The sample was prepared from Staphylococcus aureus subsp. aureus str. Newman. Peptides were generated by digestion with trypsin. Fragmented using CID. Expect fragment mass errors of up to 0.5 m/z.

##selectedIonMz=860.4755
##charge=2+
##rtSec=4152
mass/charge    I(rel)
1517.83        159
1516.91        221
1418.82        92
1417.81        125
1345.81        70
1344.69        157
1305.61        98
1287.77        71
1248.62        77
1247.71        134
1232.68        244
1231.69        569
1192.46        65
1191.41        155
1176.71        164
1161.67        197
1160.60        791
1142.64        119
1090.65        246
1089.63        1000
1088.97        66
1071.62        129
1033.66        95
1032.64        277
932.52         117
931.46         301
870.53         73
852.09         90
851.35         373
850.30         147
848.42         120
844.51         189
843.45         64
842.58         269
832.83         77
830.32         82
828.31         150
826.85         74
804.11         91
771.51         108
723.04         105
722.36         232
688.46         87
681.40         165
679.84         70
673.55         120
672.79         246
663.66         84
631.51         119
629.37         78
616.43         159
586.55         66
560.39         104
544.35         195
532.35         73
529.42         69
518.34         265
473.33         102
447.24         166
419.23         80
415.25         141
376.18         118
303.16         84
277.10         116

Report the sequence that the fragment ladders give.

The neutral mass of the precursor (m/z 860.4755, 2+) is 1718.936 Da.

y series (read from the C-terminus; start 19.018, water plus a proton):
y? 303.16: +284.14 = a mass that would fit F + H, or H + M(+15.99), or K/Q + R
y? 473.33: +170.17 = a mass that would fit A + V, or G + L/I
y? 544.35: +71.02 = A
y? 681.40: +137.05 = H
y? 844.51: +163.11 = Y
y? 931.46: +86.95 = S
y? 1032.64: +101.18 = T
y? 1089.63: +56.99 = G
y? 1160.60: +70.97 = A
y? 1231.69: +71.09 = A
y? 1344.69: +113.00 = L/I
Beyond the last y ion, up to the whole peptide (MH+): 375.25 = residues left unassigned

b series, reading in from the N-terminus, initial value a proton (1.007):
b2 277.10: +276.09 = a mass that would fit E + F, or E + M(+15.99), or L/I + Y
b3 376.18: +99.08 = V
b5 560.39: +184.21 = a mass that would fit A + L/I, or P + S
b6 631.51: +71.12 = A
b7 688.46: +56.95 = G
b? 1176.71: +488.25 = residues left unassigned
b? 1247.71: +71.00 = A
b? 1417.81: +170.10 = a mass that would fit A + V, or G + L/I
b? 1516.91: +99.10 = V
From: last b ion; to: whole peptide (MH+ - H2O); difference: 185.02 = a mass that would fit A + N, or G + K/Q

From these steps alone: {276.09}VLAAGTSYHA{170.10}V{185.02}. Mass does not tell L from I, so L stands for either.

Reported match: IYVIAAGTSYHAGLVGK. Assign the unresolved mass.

276.09 Da is IY, whose residues add up to 276.147.
170.10 Da is GL, whose residues add up to 170.106.
185.02 Da is GK, whose residues add up to 185.116.
The peptide's calculated mass is 1718.936 Da.

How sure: 99%
Peak identities: 303.16 (y3), 473.33 (y5), 544.35 (y6), 681.40 (y7), 844.51 (y8), 931.46 (y9), 1032.64 (y10), 1089.63 (y11), 1160.60 (y12), 1231.69 (y13), 616.43 (y13++), 1344.69 (y14), 722.36 (y15++), 804.11 (y16++), 277.10 (b2), 376.18 (b3), 560.39 (b5), 631.51 (b6), 688.46 (b7), 1176.71 (b11), 1247.71 (b12), 1417.81 (b14), 1516.91 (b15), 1071.62 (y11-H2O), 1142.64 (y12-H2O), 771.51 (b8-H2O), 1287.77 (b13-NH3), 532.35 (a5), 851.35 (parent-H2O++), 932.52 (y9 iso1), 1033.66 (y10 iso1), 1090.65 (y11 iso1), 1161.67 (y12 iso1), 1232.68 (y13 iso1), 1248.62 (b12 iso1), 1345.81 (y14 iso1), 1418.82 (b14 iso1), 1517.83 (b15 iso1)